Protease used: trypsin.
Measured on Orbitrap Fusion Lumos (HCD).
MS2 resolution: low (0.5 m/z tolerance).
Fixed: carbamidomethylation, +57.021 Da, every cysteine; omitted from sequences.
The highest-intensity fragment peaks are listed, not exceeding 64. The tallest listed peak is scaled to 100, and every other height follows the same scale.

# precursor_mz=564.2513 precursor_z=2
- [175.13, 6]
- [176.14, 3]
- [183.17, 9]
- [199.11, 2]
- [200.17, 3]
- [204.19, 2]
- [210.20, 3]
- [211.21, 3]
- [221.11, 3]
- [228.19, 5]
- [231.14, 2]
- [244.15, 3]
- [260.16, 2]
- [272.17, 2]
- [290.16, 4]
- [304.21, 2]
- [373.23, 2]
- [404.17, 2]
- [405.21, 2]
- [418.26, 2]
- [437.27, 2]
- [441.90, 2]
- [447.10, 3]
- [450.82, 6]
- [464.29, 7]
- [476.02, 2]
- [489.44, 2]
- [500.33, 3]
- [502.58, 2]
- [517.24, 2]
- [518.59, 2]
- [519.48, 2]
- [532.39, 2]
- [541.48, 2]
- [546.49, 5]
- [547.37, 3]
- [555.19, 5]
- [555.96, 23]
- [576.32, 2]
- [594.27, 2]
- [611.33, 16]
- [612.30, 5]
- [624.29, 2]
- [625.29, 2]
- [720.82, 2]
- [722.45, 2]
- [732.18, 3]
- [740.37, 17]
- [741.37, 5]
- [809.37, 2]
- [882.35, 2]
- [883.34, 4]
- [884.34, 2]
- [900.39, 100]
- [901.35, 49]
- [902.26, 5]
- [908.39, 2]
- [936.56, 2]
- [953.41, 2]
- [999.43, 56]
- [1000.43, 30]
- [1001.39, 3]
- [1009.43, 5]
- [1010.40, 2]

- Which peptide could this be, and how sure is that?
  - KVCEFCER [0.99]

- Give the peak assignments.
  {"175.13": "y(1)+", "200.17": "a(2)+", "210.20": "b(2)-H2O+", "228.19": "b(2)+", "304.21": "y(2)+", "450.82": "y(6)++", "464.29": "y(3)+", "611.33": "y(4)+", "612.30": "y(4)+ iso1", "740.37": "y(5)+", "741.37": "y(5)+ iso1", "883.34": "y(6)-NH3+", "884.34": "y(6)-NH3+ iso1", "900.39": "y(6)+", "901.35": "y(6)+ iso1", "953.41": "b(7)+", "999.43": "y(7)+", "1000.43": "y(7)+ iso1"}

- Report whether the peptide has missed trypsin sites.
  1 missed, following K1.